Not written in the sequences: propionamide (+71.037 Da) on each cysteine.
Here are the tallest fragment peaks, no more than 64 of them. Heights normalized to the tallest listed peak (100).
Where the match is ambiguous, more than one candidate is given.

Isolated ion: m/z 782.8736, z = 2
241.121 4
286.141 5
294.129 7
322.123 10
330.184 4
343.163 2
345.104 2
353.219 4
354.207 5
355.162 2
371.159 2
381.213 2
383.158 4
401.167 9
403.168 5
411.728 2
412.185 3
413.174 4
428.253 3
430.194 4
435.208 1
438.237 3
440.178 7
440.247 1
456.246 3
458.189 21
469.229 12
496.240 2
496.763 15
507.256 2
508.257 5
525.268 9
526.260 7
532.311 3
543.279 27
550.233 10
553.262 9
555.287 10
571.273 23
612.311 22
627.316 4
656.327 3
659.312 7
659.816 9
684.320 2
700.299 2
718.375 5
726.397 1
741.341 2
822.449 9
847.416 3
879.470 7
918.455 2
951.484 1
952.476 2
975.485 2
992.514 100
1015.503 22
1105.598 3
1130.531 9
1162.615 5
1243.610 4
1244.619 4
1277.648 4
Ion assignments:
  532.311 y5
  718.375 y7 +GE
  847.416 y8 +E
  918.455 y9 +A
  1015.503 y10 +P
  508.257 y10++
  1130.531 y11 +D
  1243.610 y12 +L
  322.123 b2 +FC
  435.208 b3 +L
  550.233 b4 +D
  294.129 a2
  1244.619 y12 isotope
Best match: FCLDPAEGENSIAK - 99%
Modifications: only the fixed ones
Calculated monoisotopic mass: 1563.7239 Da
Matched intensity: 17%
Backbone bonds with an ion: 7 of 13
Order taken from the database: F1-C2, G8-E9, N10-K14

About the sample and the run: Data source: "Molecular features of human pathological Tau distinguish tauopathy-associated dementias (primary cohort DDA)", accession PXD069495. The specimen is from Homo sapiens. Sample conditions: material: cerebral cortex; clinical group: Alzheimer disease; extract: sarkosyl-insoluble fraction. The enzyme used for digestion was trypsin. For these measurements the instrument was timsTOF Pro.